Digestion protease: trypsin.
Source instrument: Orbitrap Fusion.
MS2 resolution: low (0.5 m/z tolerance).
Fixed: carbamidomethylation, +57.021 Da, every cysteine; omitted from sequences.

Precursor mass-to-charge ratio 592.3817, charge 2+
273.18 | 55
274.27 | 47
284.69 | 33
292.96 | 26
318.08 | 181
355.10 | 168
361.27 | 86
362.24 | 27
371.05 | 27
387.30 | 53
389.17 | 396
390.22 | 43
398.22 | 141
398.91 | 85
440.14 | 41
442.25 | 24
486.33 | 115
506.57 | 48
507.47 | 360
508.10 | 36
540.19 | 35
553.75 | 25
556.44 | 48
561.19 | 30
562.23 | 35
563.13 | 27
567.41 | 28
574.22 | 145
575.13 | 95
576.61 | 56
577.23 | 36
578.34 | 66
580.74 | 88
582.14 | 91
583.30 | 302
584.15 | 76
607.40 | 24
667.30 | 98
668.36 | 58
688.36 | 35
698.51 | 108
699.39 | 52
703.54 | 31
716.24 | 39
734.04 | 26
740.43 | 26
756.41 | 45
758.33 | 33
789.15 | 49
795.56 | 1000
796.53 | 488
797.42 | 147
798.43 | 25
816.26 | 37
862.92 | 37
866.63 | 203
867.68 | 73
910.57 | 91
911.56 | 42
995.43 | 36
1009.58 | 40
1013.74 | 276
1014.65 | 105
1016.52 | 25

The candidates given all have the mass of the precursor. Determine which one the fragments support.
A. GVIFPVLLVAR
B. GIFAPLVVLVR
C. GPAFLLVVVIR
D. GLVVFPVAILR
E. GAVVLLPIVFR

Candidate B, GIFAPLVVLVR. Per candidate, the matched b and y ions number 1 for A, 15 for B, 6 for C, 4 for D and 4 for E.

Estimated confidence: firm
Matched peaks:
| m/z | ion |
|---|---|
| 387.30 | y3 |
| 698.51 | y6 |
| 795.56 | y7 |
| 398.22 | y7^2+ |
| 866.63 | y8 |
| 1013.74 | y9 |
| 507.47 | y9^2+ |
| 318.08 | b3 |
| 389.17 | b4 |
| 910.57 | b9 |
| 1009.58 | b10 |
| 567.41 | y5-H2O |
| 361.27 | a4 |
| 486.33 | y4 or b5 |
| 583.30 | parent-H2O^2+ |
| 390.22 | b4 isotope |
| 699.39 | y6 isotope |
| 796.53 | y7 isotope |
| 867.68 | y8 isotope |
| 911.56 | b9 isotope |
| 1014.65 | y9 isotope |